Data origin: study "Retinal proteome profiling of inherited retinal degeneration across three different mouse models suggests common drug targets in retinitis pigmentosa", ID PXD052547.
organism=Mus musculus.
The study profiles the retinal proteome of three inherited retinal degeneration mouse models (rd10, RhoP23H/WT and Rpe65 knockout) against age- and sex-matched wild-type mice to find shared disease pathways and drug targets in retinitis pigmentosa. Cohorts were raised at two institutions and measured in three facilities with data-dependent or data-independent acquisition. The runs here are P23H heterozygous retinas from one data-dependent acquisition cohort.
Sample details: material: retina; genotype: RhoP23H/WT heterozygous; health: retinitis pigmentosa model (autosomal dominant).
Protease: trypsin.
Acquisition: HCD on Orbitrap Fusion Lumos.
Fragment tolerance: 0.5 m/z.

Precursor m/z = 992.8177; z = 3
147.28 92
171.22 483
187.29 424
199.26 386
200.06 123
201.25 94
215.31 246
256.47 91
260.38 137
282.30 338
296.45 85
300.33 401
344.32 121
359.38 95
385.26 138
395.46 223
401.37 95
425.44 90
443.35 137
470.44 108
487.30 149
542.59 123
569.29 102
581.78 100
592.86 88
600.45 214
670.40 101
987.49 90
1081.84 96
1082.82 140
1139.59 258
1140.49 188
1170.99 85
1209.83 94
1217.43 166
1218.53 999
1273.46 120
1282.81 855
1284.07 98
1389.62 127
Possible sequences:
1. VVTIEGVDSNMC(cam)C(cam)GTHVSNLSDLQVIK selected as M+1 (medium)
2. VVTIEGVDSNMC(cam)C(cam)GTHVSN(deam)LSDLQVIK (very low)
3. VVTIEGVDSN(deam)MC(cam)C(cam)GTHVSNLSDLQVIK (very low)
Neutral mass: 2975.431 Da (M+1 peak)
Fragment ions, taking the likeliest candidate:
147.28 92 y(1)
171.22 483 a(2)
187.29 424 ?
199.26 386 b(2)
200.06 123 ?
201.25 94 ?
215.31 246 ?
256.47 91 ?
260.38 137 y(2)
282.30 338 b(3)-H2O
296.45 85 ?
300.33 401 b(3)
344.32 121 ?
359.38 95 y(3)
385.26 138 ?
395.46 223 b(4)-H2O
401.37 95 ?
425.44 90 ?
443.35 137 ?
470.44 108 y(4)-NH3
487.30 149 y(4)
542.59 123 b(5)
569.29 102 ?
581.78 100 ?
592.86 88 ?
600.45 214 y(5)
670.40 101 ?
987.49 90 ?
1081.84 96 ?
1082.82 140 ?
1139.59 258 y(20) 2+
1140.49 188 ?
1170.99 85 ?
1209.83 94 ?
1217.43 166 ?
1218.53 999 ?
1273.46 120 ?
1282.81 855 ?
1284.07 98 ?
1389.62 127 y(25) 2+